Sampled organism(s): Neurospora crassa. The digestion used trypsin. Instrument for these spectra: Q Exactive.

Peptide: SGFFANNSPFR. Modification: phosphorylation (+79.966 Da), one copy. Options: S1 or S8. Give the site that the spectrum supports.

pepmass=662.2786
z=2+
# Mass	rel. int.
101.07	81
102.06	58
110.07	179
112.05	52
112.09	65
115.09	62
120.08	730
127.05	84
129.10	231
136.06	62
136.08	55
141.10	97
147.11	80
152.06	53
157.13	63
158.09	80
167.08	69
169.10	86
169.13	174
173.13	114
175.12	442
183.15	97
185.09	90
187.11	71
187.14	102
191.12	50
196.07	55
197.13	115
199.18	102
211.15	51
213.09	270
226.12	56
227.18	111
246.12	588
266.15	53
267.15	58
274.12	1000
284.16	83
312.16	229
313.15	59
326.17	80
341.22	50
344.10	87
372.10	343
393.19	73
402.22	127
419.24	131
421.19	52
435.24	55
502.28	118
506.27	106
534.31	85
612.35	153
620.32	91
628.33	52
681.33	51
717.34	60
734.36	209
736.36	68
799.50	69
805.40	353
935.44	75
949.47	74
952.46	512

The fragment evidence, b3+ at 372.10, y7+ at 805.40 and y8+ at 952.46, agrees with S1 but not with S8. Assigned site S1: S(+79.97)GFFANNSPFR.

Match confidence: 0.99
Marked peaks:
* 112.09 = immonium R-NH3
* 120.08 = immonium F
* 127.05 = b2-H3PO4+
* 158.09 = y1-NH3+
* 167.08 = internal SP-H2O
* 175.12 = y1+
* 185.09 = internal SP
* 274.12 = b3-H3PO4+
* 344.10 = a3+
* 372.10 = b3+
* 402.22 = y3-NH3+
* 419.24 = y3+
* 421.19 = b4-H3PO4+
* 506.27 = y4+
* 620.32 = y5+
* 717.34 = y6-NH3+
* 734.36 = y6+
* 805.40 = y7+
* 935.44 = y8-NH3+
* 952.46 = y8+